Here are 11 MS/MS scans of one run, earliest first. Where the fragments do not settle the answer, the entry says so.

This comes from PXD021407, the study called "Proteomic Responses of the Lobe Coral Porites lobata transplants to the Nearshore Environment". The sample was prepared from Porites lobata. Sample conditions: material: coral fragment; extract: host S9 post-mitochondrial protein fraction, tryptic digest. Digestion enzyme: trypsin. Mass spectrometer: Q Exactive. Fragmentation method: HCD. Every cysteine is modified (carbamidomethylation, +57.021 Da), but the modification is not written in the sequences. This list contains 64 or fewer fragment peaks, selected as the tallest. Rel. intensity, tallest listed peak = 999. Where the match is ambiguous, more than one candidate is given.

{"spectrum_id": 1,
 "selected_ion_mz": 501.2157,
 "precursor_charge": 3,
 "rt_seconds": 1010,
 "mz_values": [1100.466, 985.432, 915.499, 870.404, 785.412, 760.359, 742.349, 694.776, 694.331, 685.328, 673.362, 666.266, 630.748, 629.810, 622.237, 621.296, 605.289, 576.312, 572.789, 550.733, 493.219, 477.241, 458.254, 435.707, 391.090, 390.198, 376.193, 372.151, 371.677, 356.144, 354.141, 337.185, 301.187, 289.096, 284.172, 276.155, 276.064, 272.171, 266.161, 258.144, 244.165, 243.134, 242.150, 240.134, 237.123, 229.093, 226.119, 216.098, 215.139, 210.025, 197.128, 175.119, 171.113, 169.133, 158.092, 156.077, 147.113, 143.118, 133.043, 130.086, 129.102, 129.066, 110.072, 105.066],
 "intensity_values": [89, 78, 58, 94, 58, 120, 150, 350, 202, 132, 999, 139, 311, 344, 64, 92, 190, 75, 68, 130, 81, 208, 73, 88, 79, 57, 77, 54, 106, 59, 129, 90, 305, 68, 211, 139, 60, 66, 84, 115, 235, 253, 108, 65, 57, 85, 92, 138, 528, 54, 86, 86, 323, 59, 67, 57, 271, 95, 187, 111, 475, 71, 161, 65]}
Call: no confident match
Precursor neutral mass: 1500.625 Da
Part of the spectrum fits: LENNDNKPVTNSR [z=3] - 175.12 = y1 | 243.13 = b2 | 376.19 = y3 | 477.24 = y4 | 576.31 = y5 | 673.36 = y6 | 915.50 = y8

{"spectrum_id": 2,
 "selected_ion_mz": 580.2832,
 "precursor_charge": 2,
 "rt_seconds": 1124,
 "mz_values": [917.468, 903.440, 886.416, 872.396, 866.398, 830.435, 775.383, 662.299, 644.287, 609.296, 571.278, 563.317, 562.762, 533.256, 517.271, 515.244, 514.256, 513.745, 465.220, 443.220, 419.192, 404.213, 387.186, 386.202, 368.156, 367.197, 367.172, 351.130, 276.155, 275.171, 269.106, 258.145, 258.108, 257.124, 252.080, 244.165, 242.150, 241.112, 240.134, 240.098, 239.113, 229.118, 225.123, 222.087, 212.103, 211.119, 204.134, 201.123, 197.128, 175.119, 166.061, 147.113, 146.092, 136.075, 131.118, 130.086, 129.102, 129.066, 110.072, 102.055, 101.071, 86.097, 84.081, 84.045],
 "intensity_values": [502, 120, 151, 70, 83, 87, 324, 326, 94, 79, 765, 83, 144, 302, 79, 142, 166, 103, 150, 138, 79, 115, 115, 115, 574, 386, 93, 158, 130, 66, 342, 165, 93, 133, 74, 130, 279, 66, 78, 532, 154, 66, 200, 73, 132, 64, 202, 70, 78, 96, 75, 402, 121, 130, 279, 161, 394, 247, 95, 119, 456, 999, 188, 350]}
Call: QQQLEEQEK
Probability: 99%
Source protein: Cysteine--tRNA ligase, cytoplasmic (PLOB_00001874, A0ABN8Q3S5)
Precursor neutral mass: 1158.552 Da
Stretches of unproven order: none
Matched peaks: 84.05 = imm E-H2O | 84.08 = imm K-NH3 | 86.10 = imm L/I | 101.07 = a1 | 102.06 = imm E | 129.10 = y1-H2O | 130.09 = y1-NH3 | 147.11 = y1 | 239.11 = b2-H2O | 240.10 = b2-NH3 | 242.15 = int QL | 257.12 = b2 | 258.11 = int EQ | 258.15 = y2-H2O | 276.16 = y2 | 367.17 = b3-H2O | 368.16 = b3-NH3 | 386.20 = y3-H2O | 387.19 = y3-NH3 | 404.21 = y3 | 443.22 = y7-H2O^2 | 515.24 = y4-H2O | 533.26 = y4 | 571.28 = prec-H2O^2 | 609.30 = b5-H2O | 644.29 = y5-H2O | 662.30 = y5 | 775.38 = y6 | 866.40 = b7-H2O | 886.42 = y7-NH3 | 903.44 = y7

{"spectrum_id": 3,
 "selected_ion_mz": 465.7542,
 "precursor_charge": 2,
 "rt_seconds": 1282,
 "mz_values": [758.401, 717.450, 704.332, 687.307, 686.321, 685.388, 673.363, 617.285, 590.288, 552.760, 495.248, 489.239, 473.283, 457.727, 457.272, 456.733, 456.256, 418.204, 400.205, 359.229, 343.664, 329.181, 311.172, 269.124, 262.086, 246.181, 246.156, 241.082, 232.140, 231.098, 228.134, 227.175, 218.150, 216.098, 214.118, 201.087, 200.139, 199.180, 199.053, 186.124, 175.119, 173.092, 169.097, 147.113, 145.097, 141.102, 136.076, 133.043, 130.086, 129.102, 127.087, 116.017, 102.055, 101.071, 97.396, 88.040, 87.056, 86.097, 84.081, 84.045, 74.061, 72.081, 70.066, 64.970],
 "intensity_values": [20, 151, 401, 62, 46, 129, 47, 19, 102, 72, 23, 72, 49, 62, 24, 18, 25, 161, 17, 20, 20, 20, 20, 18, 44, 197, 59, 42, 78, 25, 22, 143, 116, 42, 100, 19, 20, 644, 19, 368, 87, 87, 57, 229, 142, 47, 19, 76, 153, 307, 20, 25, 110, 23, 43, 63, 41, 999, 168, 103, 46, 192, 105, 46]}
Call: IINTAGEGR
Probability: 90%
Source protein: D-lactate dehydrogenase (cytochrome) (PLOB_00034440, A0ABN8P236)
Precursor neutral mass: 929.494 Da
Stretches of unproven order: G6-E7
Matched peaks: 74.06 = imm T | 84.05 = imm E-H2O | 86.10 = imm L/I | 87.06 = imm N | 102.06 = imm E | 145.10 = int TA-CO | 173.09 = int TA | 175.12 = y1 | 199.18 = a2 | 200.14 = int IN-CO | 216.10 = int NT | 227.18 = b2 | 228.13 = int IN | 232.14 = y2 | 311.17 = int INT-H2O | 329.18 = int INT | 343.66 = y7-H2O^2 | 400.21 = y8-H2O^2 | 418.20 = y4 | 489.24 = y5 | 590.29 = y6 | 686.32 = y7-H2O | 687.31 = y7-NH3 | 704.33 = y7

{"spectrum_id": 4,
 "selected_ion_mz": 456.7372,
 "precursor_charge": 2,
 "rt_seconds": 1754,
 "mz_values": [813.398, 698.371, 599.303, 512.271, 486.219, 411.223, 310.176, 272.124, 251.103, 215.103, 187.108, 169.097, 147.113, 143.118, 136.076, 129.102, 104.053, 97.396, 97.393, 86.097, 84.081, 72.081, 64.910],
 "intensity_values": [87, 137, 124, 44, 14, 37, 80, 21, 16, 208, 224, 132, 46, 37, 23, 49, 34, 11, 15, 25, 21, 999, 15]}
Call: VDVSTTYK
Probability: 99%
Source protein: acid phosphatase (PLOB_00014427, A0ABN8R7T8)
Precursor neutral mass: 911.460 Da
Stretches of unproven order: none
Matched peaks: 72.08 = imm V | 84.08 = imm K-NH3 | 129.10 = y1-H2O | 136.08 = imm Y | 147.11 = y1 | 187.11 = a2 | 215.10 = b2 | 310.18 = y2 | 411.22 = y3 | 512.27 = y4 | 599.30 = y5 | 698.37 = y6 | 813.40 = y7

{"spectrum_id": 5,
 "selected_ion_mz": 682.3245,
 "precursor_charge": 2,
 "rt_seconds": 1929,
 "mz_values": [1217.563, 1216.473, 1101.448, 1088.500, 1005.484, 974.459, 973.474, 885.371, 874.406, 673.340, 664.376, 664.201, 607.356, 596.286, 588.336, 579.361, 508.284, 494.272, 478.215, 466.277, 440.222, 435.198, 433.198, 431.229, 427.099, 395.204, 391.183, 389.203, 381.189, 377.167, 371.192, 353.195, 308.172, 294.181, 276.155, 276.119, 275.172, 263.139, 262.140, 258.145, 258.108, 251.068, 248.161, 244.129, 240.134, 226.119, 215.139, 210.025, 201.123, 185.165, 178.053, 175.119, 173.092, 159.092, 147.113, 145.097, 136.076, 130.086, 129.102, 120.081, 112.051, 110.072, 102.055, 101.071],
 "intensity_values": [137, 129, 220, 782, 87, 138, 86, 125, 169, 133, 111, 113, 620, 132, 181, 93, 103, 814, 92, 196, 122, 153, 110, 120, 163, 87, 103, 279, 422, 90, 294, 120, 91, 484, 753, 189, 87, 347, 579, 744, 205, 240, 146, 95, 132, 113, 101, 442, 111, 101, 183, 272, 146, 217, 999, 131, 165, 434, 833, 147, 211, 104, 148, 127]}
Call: TAWTREEVDEK
Probability: 80%
Precursor neutral mass: 1362.634 Da
Matched peaks: 102.06 = imm E | 129.10 = y1-H2O | 130.09 = y1-NH3 | 145.10 = a2 | 147.11 = y1 | 159.09 = imm W | 173.09 = b2 | 258.15 = y2-H2O | 276.16 = y2 | 391.18 = y3 | 596.29 = y9^2 | 874.41 = b7 | 973.47 = b8 | 1005.48 = y8 | 1088.50 = b9

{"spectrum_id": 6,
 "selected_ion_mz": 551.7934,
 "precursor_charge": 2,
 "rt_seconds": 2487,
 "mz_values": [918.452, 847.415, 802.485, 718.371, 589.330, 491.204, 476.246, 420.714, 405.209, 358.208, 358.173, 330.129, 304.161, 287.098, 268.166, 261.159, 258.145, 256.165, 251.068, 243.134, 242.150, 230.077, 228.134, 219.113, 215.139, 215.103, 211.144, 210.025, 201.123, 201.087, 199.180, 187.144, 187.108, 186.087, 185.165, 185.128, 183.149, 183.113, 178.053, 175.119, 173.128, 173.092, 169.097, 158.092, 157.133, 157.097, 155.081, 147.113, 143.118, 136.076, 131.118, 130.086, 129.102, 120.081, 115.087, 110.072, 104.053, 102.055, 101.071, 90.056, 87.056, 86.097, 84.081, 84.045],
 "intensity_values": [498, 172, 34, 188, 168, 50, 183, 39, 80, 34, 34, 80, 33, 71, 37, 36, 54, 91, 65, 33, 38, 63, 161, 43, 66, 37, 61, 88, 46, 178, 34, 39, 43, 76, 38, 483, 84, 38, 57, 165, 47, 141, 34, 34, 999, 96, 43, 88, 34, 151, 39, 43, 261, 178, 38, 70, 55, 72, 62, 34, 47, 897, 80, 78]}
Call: AIAEELATER
Probability: 98%
Source protein: Hcy-binding domain-containing protein (PLOB_00033520, A0ABN8P4P9)
Precursor neutral mass: 1101.572 Da
Stretches of unproven order: A1-I2
Matched peaks: 84.05 = imm E-H2O | 86.10 = imm L/I | 102.06 = imm E | 155.08 = int AT-H2O | 157.13 = a2 | 158.09 = y1-NH3 | 173.09 = int AT | 175.12 = y1 | 185.13 = b2 | 201.09 = int AE | 215.14 = int EL-CO | 243.13 = int EL | 256.17 = b3 | 304.16 = y2 | 330.13 = int AEE | 405.21 = y3 | 476.25 = y4 | 589.33 = y5 | 718.37 = y6 | 847.42 = y7 | 918.45 = y8

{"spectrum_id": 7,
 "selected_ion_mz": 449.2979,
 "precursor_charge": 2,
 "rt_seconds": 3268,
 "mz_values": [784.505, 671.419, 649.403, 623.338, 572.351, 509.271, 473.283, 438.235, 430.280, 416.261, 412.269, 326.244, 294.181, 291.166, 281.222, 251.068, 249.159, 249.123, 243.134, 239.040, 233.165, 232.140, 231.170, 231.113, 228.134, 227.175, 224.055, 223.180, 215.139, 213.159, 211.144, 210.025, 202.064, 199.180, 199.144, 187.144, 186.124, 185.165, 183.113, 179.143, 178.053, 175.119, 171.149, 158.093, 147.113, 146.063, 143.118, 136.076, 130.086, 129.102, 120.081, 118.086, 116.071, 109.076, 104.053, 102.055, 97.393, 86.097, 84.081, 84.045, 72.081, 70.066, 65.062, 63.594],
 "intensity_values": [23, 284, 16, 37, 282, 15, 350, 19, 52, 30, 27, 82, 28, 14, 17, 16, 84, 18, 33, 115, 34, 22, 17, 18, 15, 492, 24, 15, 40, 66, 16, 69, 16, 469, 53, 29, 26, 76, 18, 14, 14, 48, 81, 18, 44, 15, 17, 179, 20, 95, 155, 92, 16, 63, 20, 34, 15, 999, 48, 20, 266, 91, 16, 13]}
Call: ILVVGALGR
Probability: 98%
Source protein: Saccharopine dehydrogenase [NAD(+), L-lysine-forming] (PLOB_00028630, A0ABN8RYA3)
Precursor neutral mass: 896.581 Da
Stretches of unproven order: A6-L7
Matched peaks: 72.08 = imm V | 86.10 = imm L/I | 158.09 = y1-NH3 | 171.15 = int VV-CO | 175.12 = y1 | 185.17 = int LV-CO | 199.14 = int VV | 199.18 = a2 | 213.16 = int LV | 227.18 = b2 | 228.13 = int VGA | 232.14 = y2 | 326.24 = b3 | 416.26 = y4 | 473.28 = y5 | 572.35 = y6 | 671.42 = y7 | 784.51 = y8

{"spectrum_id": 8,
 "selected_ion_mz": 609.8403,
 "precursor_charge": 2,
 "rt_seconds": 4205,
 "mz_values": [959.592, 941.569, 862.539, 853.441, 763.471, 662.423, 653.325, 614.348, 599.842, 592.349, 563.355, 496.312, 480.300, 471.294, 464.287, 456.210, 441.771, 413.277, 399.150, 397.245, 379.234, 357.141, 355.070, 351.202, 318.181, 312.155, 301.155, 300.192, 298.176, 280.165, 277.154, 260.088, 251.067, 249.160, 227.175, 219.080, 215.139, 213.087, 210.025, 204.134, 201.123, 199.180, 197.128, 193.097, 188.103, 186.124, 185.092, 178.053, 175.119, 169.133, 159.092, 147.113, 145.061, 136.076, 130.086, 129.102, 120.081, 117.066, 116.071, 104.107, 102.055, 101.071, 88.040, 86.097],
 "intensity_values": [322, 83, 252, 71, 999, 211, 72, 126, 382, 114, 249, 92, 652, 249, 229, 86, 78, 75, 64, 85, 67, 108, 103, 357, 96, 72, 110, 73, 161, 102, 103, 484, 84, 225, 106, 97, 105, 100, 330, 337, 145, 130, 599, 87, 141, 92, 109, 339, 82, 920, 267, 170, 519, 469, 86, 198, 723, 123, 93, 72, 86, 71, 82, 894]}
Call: unassigned
Precursor neutral mass: 1217.666 Da

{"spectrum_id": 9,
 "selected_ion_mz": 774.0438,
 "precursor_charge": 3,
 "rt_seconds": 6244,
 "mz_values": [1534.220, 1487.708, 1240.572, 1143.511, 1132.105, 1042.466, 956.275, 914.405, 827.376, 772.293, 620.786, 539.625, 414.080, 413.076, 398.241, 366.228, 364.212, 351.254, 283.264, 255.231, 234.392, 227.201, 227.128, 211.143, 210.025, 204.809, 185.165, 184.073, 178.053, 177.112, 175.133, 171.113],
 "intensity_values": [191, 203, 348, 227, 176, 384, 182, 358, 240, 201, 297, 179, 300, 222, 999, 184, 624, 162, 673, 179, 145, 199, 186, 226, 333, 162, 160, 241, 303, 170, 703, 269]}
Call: unidentified
Precursor neutral mass: 2319.110 Da

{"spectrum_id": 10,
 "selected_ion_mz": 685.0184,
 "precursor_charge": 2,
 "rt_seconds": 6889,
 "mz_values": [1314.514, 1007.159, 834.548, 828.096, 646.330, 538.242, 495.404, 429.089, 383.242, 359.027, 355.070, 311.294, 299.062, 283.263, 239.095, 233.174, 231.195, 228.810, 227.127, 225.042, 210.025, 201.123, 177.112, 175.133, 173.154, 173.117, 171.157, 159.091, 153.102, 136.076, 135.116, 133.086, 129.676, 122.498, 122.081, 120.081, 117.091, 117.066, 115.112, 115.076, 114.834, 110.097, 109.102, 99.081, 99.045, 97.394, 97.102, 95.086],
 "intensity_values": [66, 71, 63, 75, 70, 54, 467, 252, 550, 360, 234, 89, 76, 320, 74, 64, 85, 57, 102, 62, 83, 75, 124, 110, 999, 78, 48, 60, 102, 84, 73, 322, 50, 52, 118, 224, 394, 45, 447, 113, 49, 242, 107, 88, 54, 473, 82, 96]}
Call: unidentified
Precursor neutral mass: 1368.022 Da

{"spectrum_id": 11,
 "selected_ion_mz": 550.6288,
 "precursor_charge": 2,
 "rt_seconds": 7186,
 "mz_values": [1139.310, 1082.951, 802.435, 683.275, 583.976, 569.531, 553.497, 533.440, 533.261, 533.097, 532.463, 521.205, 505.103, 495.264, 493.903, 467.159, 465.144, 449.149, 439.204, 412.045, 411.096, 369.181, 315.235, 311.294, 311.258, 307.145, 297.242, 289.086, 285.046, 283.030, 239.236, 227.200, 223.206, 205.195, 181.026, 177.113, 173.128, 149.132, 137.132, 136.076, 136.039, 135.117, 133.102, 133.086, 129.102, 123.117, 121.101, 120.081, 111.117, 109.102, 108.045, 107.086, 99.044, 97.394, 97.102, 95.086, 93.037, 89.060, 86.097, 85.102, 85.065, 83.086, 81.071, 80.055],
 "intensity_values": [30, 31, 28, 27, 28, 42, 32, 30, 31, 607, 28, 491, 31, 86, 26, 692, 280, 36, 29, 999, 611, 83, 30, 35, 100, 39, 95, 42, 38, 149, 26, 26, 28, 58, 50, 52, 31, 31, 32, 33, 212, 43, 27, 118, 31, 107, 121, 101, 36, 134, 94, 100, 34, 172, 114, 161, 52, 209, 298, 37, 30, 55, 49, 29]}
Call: no confident match
Precursor neutral mass: 1099.243 Da